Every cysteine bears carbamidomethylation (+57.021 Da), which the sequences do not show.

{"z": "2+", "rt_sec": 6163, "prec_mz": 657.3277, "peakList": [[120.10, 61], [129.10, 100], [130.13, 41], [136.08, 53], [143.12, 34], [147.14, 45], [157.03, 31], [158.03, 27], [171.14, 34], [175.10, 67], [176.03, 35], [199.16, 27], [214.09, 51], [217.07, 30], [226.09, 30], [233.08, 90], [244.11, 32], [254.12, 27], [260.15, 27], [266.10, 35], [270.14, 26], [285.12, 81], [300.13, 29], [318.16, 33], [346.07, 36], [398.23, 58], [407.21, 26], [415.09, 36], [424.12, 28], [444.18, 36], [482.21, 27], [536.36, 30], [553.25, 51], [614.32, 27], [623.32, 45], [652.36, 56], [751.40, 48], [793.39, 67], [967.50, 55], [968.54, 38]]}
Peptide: ENNYGLSITFR
Confidence in the match: 99%
Modified residues: none; Monoisotopic mass: 1312.6412 Da; Precursor mass error: -0.2 ppm; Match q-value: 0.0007; Species: Escherichia coli
Peaks accounted for: y1 at 175.10, y7 at 793.39, immonium F at 120.10, immonium Y at 136.08, y5 at 623.32, b2 at 244.11, y1-H2O at 157.03, y4 at 536.36, b2-H2O at 226.09

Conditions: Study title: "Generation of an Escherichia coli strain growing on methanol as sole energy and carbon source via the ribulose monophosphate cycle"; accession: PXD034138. Species of origin: Escherichia coli. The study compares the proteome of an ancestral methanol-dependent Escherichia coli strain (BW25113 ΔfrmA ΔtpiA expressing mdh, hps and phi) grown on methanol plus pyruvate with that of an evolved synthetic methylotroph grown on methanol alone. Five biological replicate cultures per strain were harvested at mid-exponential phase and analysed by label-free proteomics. Enzyme: trypsin. Mass spectrometer: Orbitrap Fusion Lumos. Fragment masses are of low resolution, good to about 0.5 m/z.